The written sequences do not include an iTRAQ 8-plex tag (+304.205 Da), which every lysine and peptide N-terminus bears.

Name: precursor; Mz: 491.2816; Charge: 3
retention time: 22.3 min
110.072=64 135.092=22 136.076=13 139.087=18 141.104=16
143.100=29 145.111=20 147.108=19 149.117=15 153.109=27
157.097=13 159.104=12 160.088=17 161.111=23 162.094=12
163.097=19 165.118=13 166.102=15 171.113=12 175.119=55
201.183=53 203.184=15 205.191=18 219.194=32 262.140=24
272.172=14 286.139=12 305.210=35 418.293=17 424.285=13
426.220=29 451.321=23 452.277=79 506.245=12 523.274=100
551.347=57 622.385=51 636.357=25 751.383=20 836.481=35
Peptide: FVAVDLPGHGR
Probability: 0.99
Could also be: none
Chemical formula: C60[13C]7H106N19[15N]O17; Bonds covered: 8 of 10; Measured neutral mass: 1470.823 Da; Order not shown by the fragments: G8-G10
Labelled peaks:
y5+	523.274
b1+	452.277
immonium H	110.072
b2+	551.347
y1+	175.119
b3+	622.385
whole tag	305.210
b5+	836.481
y4+	426.220
y6+	636.357
y5++	262.140
y7+	751.383
a1+	424.285
int(AVD)	286.139
y5-NH3+	506.245
int(VA)	171.113

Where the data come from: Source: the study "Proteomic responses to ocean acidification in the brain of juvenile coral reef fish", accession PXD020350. This one is from Acanthochromis polyacanthus. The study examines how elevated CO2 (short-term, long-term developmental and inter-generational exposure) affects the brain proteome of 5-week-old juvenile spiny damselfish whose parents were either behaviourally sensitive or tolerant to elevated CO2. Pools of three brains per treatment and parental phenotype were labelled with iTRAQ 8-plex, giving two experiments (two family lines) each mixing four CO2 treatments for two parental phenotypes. Conditions of this sample: material: whole brain; time: juvenile, 5 weeks old; extract: protein, tryptic peptides, SCX fractionated; mixed channels: control and elevated CO2 (short-term, long-term, inter-generational) for sensitive and tolerant parental phenotypes. Protein cleavage by trypsin. Data acquired on Q Exactive HF.